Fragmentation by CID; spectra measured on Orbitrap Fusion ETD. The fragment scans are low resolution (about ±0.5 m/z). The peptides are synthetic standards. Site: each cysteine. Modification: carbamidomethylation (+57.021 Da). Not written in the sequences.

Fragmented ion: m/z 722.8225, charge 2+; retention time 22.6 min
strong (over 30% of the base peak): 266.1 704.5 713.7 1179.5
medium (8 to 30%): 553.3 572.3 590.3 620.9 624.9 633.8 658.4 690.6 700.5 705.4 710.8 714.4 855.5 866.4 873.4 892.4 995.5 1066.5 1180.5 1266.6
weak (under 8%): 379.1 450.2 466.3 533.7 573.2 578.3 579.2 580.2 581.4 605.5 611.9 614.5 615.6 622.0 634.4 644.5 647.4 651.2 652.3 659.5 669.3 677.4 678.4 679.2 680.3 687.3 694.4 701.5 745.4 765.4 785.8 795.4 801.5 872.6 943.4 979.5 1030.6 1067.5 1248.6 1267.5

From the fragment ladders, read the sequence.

The precursor sits at m/z 722.8225 with charge 2+, so the neutral mass is 1443.630 Da.

The y ladder begins at 19.018 (water plus a proton) and is read from the C-terminus:
y2 266.1: +247.1 = a mass that would fit C(+57.02) + S
y3 379.1: +113.0 = L/I
y4 450.2: +71.1 = A
y5 579.2: +129.0 = E
y6 680.3: +101.1 = T
y7 795.4: +115.1 = D
y8 892.4: +97.0 = P
y9 979.5: +87.1 = S
Whole peptide (MH+) minus the last y ion: 465.1 = a stretch that the mass alone does not identify

The b ladder begins at 1.007 (a proton) and is read from the N-terminus:
b 466.3: +465.3 = a stretch that the mass alone does not identify
b 553.3: +87.0 = S
b 765.4: +212.1 = a mass that would fit D + P, or L/I + V
b 866.4: +101.0 = T
b 995.5: +129.1 = E
b 1066.5: +71.0 = A
b 1179.5: +113.0 = L/I
b 1266.6: +87.1 = S
The last b ion falls 160.0 short of MH+ minus water, which corresponds to C(+57.02)

That gives {465.3}SPDTEALSC; these steps do not settle the rest. I and L are not distinguished.

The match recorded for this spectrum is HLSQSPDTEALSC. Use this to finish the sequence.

465.3 Da is HLSQ, whose residues add up to 465.234.
Its calculated mass is 1443.630 Da, and the precursor gives 1443.630.

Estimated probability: 0.99
Annotation: 1179.5 is b11, 713.7 is precursor-H2O^2, 266.1 is y2, 1266.6 is b12, 1066.5 is b10, 995.5 is b9, 1180.5 is b11 isotope, 892.4 is y8, 633.8 is b12^2, 553.3 is b5, 590.3 is b11^2, 866.4 is b8, 450.2 is y4, 379.1 is y3, 579.2 is y5, 979.5 is y9, 1267.5 is b12 isotope, 765.4 is b7, 680.3 is y6, 1248.6 is b12-H2O, 466.3 is b4, 795.4 is y7, 1067.5 is b10 isotope